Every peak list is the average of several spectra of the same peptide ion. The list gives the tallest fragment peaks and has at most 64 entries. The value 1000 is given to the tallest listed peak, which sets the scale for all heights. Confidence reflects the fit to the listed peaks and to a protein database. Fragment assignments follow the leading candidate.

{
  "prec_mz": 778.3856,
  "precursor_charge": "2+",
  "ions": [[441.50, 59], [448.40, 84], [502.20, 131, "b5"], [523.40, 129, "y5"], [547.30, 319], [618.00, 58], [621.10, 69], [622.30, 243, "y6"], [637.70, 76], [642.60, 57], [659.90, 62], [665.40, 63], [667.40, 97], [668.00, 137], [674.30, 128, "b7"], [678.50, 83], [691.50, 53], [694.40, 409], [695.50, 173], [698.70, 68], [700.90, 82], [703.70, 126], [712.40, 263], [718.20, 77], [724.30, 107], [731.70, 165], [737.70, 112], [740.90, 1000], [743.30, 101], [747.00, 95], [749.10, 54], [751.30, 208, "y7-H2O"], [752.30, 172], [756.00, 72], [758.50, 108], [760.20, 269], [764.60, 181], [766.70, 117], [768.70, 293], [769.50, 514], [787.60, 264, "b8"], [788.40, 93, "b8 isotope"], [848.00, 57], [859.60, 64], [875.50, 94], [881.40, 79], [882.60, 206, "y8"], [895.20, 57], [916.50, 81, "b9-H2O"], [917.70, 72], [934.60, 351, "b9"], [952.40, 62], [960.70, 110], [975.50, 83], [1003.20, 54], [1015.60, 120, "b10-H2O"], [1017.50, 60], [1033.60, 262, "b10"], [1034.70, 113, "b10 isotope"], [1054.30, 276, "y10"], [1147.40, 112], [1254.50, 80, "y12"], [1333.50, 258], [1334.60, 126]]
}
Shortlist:
* SLTSLGDIFVNDAFG	near certain, 99%
Formula: C70H106N16O24
Protein: Phosphoglycerate kinase (pgk1, O60101)
Protein positions: 151-165

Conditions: Biological source: Schizosaccharomyces pombe. Method used for fragmentation: CID. Expect fragment mass errors of up to 0.5 m/z.